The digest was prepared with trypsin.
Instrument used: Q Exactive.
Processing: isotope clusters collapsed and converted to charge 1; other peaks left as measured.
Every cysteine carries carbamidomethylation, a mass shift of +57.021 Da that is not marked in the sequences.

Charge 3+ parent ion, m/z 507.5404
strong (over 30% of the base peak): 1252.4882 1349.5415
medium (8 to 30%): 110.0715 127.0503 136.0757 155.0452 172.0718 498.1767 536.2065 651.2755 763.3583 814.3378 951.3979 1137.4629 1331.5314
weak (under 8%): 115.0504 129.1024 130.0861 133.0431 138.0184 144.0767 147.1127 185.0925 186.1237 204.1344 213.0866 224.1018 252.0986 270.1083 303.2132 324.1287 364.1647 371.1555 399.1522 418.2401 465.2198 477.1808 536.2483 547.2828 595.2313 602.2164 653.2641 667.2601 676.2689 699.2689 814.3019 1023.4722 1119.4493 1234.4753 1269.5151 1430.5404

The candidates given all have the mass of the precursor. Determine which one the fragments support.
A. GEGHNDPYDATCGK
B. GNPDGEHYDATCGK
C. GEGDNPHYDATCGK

GNPDGEHYDATCGK, choice B. Per candidate, the matched b and y ions number 7 for A, 11 for B and 8 for C.

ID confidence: 0.99
Interpreted peaks: y12 (1349.5415) | y11 (1252.4882) | y10 (1137.4629) | Y immonium (136.0757) | y8 (951.3979) | b2-NH3 (155.0452) | b2 (172.0718) | y6 (651.2755) | y12-H2O (1331.5314) | y7 (814.3378) | int(PDGEH) (536.2065) | H immonium (110.0715) | y1-H2O (129.1024) | y2 (204.1344) | y3 (364.1647) | y5 (536.2483) | int(PDGE) (399.1522) | int(PD) (213.0866) | int(PD-CO) (185.0925) | y11-H2O (1234.4753) | y1 (147.1127) | y4-H2O++ (224.1018) | y10-H2O (1119.4493) | y2-H2O (186.1237) | C(cam) immonium (133.0431) | a2 (144.0767) | y1-NH3 (130.0861) | int(GEH) (324.1287) | b3-NH3 (252.0986) | int(PDG) (270.1083) | int(PDGEHY) (699.2689)